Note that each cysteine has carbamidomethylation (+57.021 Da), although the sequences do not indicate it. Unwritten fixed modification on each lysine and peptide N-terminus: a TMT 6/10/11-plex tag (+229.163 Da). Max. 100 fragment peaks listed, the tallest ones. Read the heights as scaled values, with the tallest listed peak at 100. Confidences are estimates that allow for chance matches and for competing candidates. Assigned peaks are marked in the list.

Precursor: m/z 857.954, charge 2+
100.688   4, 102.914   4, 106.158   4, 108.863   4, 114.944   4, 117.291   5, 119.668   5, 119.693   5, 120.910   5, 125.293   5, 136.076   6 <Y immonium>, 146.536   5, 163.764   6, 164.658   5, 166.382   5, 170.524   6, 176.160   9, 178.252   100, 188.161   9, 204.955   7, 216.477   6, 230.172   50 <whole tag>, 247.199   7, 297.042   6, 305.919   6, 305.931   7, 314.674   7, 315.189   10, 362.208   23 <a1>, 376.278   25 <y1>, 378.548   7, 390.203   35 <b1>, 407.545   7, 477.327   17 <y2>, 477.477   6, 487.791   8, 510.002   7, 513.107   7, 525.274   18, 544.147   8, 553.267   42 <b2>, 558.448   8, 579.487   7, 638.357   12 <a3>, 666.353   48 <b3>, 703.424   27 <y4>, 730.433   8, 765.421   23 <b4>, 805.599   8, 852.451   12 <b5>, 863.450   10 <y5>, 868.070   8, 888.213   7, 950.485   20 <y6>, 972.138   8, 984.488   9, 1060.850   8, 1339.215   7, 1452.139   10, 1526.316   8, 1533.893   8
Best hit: CYLVSCPETK
Estimated confidence: 0.99
Alternative assignments: none close
Mods: only the fixed ones | Formula: C69[13C]8H125N15[15N]2O22S2 | Monoisotopic mass: 1713.8836 Da | Explained intensity: 45% | Bonds covered: 8 of 9 | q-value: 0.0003 | Observed mass: 1713.893 Da | Order taken from the database: P7-E8

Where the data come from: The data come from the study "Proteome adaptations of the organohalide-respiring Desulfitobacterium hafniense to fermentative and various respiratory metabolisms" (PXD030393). The origin of the sample is Desulfitobacterium hafniense DCB-2. Conditions of this sample: strain: DCB-2; material: cells; extract: OFF-Gel peptide fraction; fraction: 07. Digest: trypsin. Mass spectrometer Orbitrap Fusion Lumos, fragmentation HCD.